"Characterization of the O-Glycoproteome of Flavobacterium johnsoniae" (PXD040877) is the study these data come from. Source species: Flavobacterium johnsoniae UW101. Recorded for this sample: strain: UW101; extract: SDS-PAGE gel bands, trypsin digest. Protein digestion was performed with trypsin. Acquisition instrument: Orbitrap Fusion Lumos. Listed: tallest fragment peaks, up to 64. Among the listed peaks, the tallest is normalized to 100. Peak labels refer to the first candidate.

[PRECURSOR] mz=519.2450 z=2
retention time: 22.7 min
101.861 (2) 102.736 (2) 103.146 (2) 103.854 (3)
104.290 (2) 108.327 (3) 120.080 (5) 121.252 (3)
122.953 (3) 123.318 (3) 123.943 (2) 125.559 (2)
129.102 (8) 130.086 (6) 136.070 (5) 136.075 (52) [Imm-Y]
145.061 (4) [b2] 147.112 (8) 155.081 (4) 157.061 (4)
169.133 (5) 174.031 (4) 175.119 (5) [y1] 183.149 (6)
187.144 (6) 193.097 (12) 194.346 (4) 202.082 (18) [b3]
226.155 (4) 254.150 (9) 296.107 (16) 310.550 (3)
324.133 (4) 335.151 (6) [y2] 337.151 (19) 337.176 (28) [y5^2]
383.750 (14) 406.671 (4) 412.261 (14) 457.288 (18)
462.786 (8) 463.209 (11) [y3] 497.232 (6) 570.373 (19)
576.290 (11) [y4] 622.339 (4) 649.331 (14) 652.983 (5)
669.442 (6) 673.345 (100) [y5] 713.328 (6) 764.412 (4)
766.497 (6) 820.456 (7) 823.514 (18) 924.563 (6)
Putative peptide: SGGYPLQC[Carbamidomethyl]R
Probability correct: 99%
PTMs: carbamidomethylation on C8
Chemical formula: C43H68N14O14S
Monoisotopic mass: 1036.4760 Da
Bond coverage: 7 of 8
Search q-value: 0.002
Source protein: T9SS type A sorting domain-containing protein (Fjoh_3777, A5FDD4)
Position in protein: 525-533
Protein's organism: Flavobacterium johnsoniae
Cleavage: one end was not made by the enzyme
Residues the ladder does not order: S1-G2